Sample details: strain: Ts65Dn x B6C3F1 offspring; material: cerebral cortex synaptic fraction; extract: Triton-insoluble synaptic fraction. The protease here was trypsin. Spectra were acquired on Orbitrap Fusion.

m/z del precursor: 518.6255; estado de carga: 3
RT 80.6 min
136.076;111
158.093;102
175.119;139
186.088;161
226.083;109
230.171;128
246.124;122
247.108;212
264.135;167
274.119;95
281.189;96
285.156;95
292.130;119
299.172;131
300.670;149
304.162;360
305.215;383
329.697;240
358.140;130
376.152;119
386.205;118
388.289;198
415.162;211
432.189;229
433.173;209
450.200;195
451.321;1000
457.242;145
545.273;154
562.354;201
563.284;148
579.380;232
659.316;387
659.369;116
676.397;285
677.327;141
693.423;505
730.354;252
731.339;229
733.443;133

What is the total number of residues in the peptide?
11 residues long.

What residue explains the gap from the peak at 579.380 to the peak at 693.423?
The two peaks differ by 114.043; this matches asparagine (N), residue mass 114.043.

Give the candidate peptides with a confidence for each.
QYTGINAINQK(tmtpro)
Reliability: near certain, 99%
Alternatives: none close

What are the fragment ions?
y1	451.321
y3	693.423
b6-H2O	659.316
cleaved tag	305.215
y3-NH3	676.397
b7-H2O	730.354
y2	579.380
b7-NH3	731.339
b4-H2O	432.189
b4-NH3	433.173
y2-NH3	562.354
b4	450.200
a2	264.135
NA internal	186.088
b5-H2O	545.273
b5	563.284
b6	677.327
INA internal	299.172
b3-NH3	376.152
b2	292.130
TGIN internal	386.205
immonium Y	136.076
NA-CO internal	158.093
b2-H2O	274.119
GIN internal	285.156

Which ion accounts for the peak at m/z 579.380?
Ion y2 is the peak at m/z 579.380: the last 2 residues (QK), charge 1+.

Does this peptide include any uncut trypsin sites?
There are none.